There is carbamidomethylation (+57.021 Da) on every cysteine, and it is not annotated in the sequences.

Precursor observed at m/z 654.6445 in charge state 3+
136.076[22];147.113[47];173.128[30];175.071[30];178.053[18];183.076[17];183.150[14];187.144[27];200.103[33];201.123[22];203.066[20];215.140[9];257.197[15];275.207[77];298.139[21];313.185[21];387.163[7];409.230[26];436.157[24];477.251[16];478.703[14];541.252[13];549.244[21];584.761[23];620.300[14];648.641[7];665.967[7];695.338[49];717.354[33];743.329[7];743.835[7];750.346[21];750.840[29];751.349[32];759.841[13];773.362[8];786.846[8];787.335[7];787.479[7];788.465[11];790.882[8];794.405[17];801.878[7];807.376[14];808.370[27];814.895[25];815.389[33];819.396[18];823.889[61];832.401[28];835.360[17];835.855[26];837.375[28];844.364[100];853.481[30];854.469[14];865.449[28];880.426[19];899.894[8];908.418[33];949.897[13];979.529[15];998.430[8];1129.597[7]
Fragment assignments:
y1 147.113
a2 175.071
b2 203.066
y2-H2O 257.197
y2 275.207
b3-H2O 298.139
prec-H2O+++ 648.641
y6 695.338
y13++ 773.362
y7 794.405
y14-H2O++ 814.895
y14++ 823.889
y8 865.449
y15++ 880.426
b16-NH3++ 899.894
b16++ 908.418
ID: DSITTWEILAVSMSDKK and a calcium ion in place of two protons (+37.947 Da), position not fixed by the fragments [highly likely, 90%]
From protein: Complement C3 (C3, P01024) | Location: 797-813 | Observed mass: 1960.912 Da

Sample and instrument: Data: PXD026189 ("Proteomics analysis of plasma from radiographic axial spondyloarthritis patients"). The sample was sourced from Homo sapiens. Experimental condition: material: depleted plasma; time: baseline; treatment: none (pre-treatment); clinical group: axial spondyloarthritis, responder. The proteins were cleaved with trypsin. Measurements were performed with Q Exactive HF as the instrument.